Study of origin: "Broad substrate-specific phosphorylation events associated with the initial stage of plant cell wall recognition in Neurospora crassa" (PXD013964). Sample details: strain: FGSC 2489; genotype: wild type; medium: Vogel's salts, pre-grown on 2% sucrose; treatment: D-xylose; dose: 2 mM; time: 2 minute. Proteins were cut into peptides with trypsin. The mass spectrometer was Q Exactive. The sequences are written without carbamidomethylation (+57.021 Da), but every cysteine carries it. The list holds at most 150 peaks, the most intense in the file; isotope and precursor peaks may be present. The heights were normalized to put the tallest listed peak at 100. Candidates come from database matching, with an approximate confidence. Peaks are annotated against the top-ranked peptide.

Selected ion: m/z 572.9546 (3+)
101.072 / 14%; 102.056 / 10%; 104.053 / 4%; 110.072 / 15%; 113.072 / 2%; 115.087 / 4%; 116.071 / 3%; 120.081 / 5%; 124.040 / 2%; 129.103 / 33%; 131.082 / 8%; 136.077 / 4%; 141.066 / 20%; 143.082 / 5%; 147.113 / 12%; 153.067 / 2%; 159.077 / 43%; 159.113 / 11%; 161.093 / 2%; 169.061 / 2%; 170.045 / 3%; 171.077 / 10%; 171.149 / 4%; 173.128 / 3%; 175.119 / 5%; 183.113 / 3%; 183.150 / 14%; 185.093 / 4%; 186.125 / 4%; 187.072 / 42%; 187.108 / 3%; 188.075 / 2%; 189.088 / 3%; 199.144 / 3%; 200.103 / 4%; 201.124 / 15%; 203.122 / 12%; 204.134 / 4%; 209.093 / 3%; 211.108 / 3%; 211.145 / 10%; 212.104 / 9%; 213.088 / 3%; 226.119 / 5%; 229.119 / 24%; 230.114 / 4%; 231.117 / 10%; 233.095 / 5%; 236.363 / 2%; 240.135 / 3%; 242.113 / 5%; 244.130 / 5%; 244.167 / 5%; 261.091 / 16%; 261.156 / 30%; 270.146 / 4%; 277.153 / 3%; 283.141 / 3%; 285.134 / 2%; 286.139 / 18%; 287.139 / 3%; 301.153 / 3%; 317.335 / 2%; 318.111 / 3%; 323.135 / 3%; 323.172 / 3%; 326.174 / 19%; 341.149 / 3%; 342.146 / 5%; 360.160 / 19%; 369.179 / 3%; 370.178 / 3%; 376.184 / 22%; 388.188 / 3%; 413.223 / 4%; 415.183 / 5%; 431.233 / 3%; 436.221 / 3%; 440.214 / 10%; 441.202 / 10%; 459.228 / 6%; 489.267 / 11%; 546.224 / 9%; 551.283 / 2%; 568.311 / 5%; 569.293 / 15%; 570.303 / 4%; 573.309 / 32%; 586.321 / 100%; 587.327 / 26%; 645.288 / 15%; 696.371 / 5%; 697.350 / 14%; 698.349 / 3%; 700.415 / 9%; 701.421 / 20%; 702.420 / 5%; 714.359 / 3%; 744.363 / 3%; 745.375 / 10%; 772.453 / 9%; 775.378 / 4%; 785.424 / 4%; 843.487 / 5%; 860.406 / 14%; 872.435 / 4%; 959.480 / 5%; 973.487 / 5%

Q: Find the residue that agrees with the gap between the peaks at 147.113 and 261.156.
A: For a gap of 114.043, the match is asparagine (N), with residue mass 114.043.

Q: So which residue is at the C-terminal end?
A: K, that is, lysine.

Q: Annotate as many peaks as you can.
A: Q immonium 101.072, E immonium 102.056, M immonium 104.053, y1-H2O 129.103, y2 2+ 131.082, y1 147.113, a2 159.077, int(TS-CO) 161.093, b2-H2O 169.061, int(TS-H2O) 171.077, int(VV-CO) 171.149, int(VT-CO) 173.128, int(VT-H2O) 183.113, int(PL-CO) 183.150, b2 187.072, b2 M+1 188.075, int(TS) 189.088, int(VV) 199.144, int(AQ) 200.103, int(VT) 201.124, int(MV-CO) 203.122, int(EV-H2O) 211.108, int(PL) 211.145, int(QP) 226.119, int(EV) 229.119, int(MV) 231.117, int(EM-CO) 233.095, y2-NH3 244.130, int(EM) 261.091, y2 261.156, b3 286.139, int(PLD) 326.174, int(VEM-H2O) 342.146, int(VEM) 360.160, y3 376.184, b4 415.183, int(MVVT) 431.233, int(PLDN) 440.214, int(VEMV) 459.228, y4 489.267, b5 546.224, y5-H2O 568.311, y5-NH3 569.293, y5 586.321, y5 M+1 587.327, b6 645.288, y6-H2O 696.371, y6-NH3 697.350, y6-NH3 M+1 698.349, b7 744.363, y7 785.424, y9 973.487

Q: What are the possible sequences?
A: GEVEMVVTSAQPLDNK - high, 99%

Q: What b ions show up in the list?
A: b2, b3, b4, b5, b6 and b7.